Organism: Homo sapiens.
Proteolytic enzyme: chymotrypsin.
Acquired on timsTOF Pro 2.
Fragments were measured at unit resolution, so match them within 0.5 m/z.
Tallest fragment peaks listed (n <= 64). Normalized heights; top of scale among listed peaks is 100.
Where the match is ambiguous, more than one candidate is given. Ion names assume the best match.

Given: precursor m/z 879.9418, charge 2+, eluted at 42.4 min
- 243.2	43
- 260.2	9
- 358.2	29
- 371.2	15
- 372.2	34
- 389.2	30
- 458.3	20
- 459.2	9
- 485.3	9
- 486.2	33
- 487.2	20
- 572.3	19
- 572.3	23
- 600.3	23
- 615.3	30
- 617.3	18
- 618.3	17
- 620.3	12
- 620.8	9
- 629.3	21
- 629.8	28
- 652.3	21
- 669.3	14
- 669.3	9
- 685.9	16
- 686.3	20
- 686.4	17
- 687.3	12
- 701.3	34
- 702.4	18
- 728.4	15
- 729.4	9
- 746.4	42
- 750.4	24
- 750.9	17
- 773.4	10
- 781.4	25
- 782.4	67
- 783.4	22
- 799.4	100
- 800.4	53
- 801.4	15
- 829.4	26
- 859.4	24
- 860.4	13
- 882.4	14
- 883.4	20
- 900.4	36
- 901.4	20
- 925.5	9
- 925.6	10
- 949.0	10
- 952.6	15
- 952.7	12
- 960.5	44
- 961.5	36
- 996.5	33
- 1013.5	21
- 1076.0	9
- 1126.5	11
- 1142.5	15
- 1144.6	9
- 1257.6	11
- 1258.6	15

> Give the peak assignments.
243.2	y2-NH3 or y4-NH3(2+)
260.2	y2
371.2	y3-H2O
372.2	y3-NH3
389.2	y3
458.3	b4
485.3	y4-NH3
572.3	b5
600.3	y5-NH3
617.3	y5
669.3	b6-NH3
686.3	b6
728.4	y6-H2O
746.4	y6
781.4	b7-H2O
782.4	b7-NH3
783.4	b7-NH3 isotope
799.4	b7
800.4	b7 isotope
859.4	y7
860.4	y7 isotope
882.4	b8-H2O
883.4	b8-NH3
900.4	b8
901.4	b8 isotope
960.5	y8
996.5	b9-NH3
1013.5	b9
1142.5	b10
1257.6	b11

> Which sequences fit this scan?
QDLTNNITLEDLEQL (0.99)

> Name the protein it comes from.
Astrocytic phosphoprotein PEA-15 (PEA15, Q15121), residues 9 to 23.